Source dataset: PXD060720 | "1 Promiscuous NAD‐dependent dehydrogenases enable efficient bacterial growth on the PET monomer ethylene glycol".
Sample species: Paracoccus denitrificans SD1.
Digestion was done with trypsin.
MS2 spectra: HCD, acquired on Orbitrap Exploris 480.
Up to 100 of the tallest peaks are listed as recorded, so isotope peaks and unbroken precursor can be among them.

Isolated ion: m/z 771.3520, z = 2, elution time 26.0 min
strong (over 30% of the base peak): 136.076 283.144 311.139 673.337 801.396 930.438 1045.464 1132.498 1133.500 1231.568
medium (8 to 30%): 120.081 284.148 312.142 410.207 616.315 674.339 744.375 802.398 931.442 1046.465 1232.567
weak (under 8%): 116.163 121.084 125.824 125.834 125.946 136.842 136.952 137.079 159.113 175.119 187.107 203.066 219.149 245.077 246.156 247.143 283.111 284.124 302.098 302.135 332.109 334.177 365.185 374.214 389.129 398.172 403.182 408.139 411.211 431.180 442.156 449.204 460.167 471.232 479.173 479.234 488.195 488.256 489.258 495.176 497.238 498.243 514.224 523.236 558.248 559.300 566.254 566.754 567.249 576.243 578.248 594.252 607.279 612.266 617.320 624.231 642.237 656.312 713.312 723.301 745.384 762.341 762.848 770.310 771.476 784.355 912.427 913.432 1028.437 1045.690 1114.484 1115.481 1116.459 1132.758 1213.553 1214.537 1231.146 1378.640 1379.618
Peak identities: 175.119: y1 +R | 246.156: y2 +A | 374.214: y3 +Q | 488.256: y4 +N | 559.300: y5 +A | 616.315: y6 +G | 673.337: y7 +G | 744.375: y8 +A | 801.396: y9 +G | 930.438: y10 +E | 1045.464: y11 +D | 523.236: y11²⁺ | 1132.498: y12 +S | 566.754: y12²⁺ | 1231.568: y13 +V | 1378.640: y14 +F | 311.139: b2 +YF | 410.207: b3 +V | 497.238: b4 +S | 612.266: b5 +D | 471.232: y4-NH3 | 656.312: y7-NH3 | 912.427: y10-H2O | 1028.437: y11-NH3 | 1114.484: y12-H2O | 1213.553: y13-H2O | 1214.537: y13-NH3 | 607.279: y13-H2O²⁺ | 594.252: b5-H2O | 723.301: b6-H2O | 283.144: a2 | 762.341: p-H2O²⁺ | 159.113: internal VS-CO | 187.107: internal VS | 203.066: internal SD | 219.149: internal FV-CO | 245.077: internal DE | 247.143: internal FV | 284.124: internal VSD-H2O | 302.098: internal DEG | 302.135: internal VSD | 332.109: internal SDE | 334.177: internal FVS | 389.129: internal SDEG | 431.180: internal VSDE | 449.204: internal FVSD | 120.081: Imm-F | 136.076: Imm-Y | 121.084: Imm-F+i | 137.079: Imm-Y+i | 284.148: a2+i | 312.142: b2+i | 411.211: b3+i | 489.258: y4+i | 498.243: b4+i | 617.320: y6+i | 674.339: y7+i | 745.384: y8+i | 762.848: p-H2O²⁺+i | 802.398: y9+i | 913.432: y10-H2O+i | 931.442: y10+i | 1046.465: y11+i | 1115.481: y12-H2O+i | 1133.500: y12+i | 1232.567: y13+i
Proposed peptide: YFVSDEGAGGANQAR [confident, 99%]
PTMs: none; Calculated monoisotopic mass: 1540.6906 Da; Error: -0.8 ppm; Bond coverage: 14 of 14; Protein match: ABC-type transport auxiliary lipoprotein component domain-containing protein (Pden_2691, A1B5I4); Residues: 137-151; Protein's organism: Paracoccus denitrificans; Residues whose order the peaks leave open: none